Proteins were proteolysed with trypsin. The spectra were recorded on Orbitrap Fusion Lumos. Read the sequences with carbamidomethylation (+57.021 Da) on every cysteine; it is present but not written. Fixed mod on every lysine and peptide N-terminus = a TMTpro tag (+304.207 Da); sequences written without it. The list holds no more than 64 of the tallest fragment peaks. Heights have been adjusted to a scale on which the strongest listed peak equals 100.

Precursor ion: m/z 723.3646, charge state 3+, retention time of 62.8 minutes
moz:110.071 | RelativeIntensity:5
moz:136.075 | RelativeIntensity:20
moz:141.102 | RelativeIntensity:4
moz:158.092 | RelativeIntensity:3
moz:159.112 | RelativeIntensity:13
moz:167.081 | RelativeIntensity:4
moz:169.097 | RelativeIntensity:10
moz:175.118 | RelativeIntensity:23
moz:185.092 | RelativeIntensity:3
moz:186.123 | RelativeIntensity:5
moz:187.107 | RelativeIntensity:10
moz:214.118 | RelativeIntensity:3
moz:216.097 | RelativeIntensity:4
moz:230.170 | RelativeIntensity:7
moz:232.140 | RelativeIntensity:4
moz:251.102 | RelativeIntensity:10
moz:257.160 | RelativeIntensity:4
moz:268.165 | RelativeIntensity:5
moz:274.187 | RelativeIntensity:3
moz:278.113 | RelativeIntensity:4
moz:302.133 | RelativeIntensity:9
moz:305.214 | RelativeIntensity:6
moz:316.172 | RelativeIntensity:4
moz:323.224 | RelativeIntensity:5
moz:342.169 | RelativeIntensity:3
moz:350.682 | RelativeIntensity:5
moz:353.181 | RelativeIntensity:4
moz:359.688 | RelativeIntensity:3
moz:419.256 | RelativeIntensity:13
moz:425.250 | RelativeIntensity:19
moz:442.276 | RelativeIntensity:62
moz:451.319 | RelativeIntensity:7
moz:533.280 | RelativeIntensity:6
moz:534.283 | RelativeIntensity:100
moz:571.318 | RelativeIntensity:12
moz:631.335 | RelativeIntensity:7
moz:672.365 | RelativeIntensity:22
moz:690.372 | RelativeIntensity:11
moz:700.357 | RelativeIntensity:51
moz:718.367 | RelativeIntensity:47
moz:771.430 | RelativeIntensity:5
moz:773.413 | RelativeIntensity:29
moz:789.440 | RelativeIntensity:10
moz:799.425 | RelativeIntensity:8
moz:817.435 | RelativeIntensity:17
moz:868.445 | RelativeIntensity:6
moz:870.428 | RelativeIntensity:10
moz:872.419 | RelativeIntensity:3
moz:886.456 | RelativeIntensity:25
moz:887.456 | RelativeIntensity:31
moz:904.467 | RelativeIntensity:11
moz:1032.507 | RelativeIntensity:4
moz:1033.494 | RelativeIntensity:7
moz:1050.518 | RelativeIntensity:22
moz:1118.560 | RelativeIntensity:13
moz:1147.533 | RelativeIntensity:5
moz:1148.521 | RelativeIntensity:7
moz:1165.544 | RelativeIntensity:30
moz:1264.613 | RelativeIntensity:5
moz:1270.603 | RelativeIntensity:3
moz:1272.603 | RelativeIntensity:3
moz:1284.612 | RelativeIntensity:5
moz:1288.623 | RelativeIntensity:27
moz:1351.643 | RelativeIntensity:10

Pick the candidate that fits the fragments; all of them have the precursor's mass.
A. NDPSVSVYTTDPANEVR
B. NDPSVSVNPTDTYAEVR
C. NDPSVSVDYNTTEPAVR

C, that is, NDPSVSVDYNTTEPAVR. How many b and y ions match? 11 for A, 11 for B and 18 for C.

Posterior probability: 0.99
Interpreted peaks:
- 175.118: y1+
- 274.187: y2+
- 442.276: y4+
- 571.318: y5+
- 672.365: y6+
- 773.413: y7+
- 887.456: y8+
- 1050.518: y9+
- 1165.544: y10+
- 1264.613: y11+
- 1351.643: y12+
- 419.256: b1+
- 534.283: b2+
- 631.335: b3+
- 718.367: b4+
- 817.435: b5+
- 904.467: b6+
- 1118.560: b8+
- 158.092: y1-NH3+
- 257.160: y2-NH3+
- 425.250: y4-NH3+
- 870.428: y8-NH3+
- 1032.507: y9-H2O+
- 1033.494: y9-NH3+
- 1147.533: y10-H2O+
- 1148.521: y10-NH3+
- 700.357: b4-H2O+
- 799.425: b5-H2O+
- 886.456: b6-H2O+
- 690.372: a4+
- 789.440: a5+
- 141.102: internal PA-CO
- 159.112: internal SV-CO
- 167.081: internal PS-H2O
- 169.097: internal PA
- 185.092: internal PS
- 187.107: internal SV
- 216.097: internal NT
- 268.165: internal PAV
- 278.113: internal YN
- 302.133: internal SVD
- 136.075: immonium Y
- 305.214: intact tag